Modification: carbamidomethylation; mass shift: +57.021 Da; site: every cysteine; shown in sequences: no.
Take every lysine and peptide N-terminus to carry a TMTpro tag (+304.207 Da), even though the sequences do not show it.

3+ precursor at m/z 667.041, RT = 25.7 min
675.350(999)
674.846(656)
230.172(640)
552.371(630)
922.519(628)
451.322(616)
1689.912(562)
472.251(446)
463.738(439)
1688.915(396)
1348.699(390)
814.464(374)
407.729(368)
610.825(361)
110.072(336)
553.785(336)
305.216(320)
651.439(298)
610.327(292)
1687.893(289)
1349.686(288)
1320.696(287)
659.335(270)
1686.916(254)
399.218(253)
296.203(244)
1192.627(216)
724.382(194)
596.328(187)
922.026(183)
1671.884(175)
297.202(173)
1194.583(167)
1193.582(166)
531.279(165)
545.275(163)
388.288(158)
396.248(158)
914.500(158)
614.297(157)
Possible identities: {"TRHDEYLEVTK": "near certain"}
Mods: only the fixed ones; Molecular formula: C76[13C]14H145N19[15N]4O27; Calculated monoisotopic mass: 1998.1031 Da; Bond coverage: 7 of 10; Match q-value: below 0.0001; Taxon: Mus musculus; Measured neutral mass: 1998.101 Da
Assignments:
  451.32 y1
  552.37 y2
  651.44 y3
  814.46 b4
  407.73 b4^2
  472.25 b5^2
  553.79 b6^2
  610.33 b7^2
  1348.70 b8
  674.85 b8^2
  724.38 b9^2
  399.22 b4-NH3^2
  463.74 b5-NH3^2
  545.28 b6-NH3^2
  1320.70 a8
  110.07 H immonium
  305.22 tag ion
  610.83 b7^2 M+1
  675.35 b8^2 M+1

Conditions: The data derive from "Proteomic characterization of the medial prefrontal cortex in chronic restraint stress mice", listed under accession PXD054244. The sample comes from Mus musculus. The sample: material: medial prefrontal cortex. Protein digestion was performed with trypsin. These spectra were measured on Orbitrap Fusion Lumos.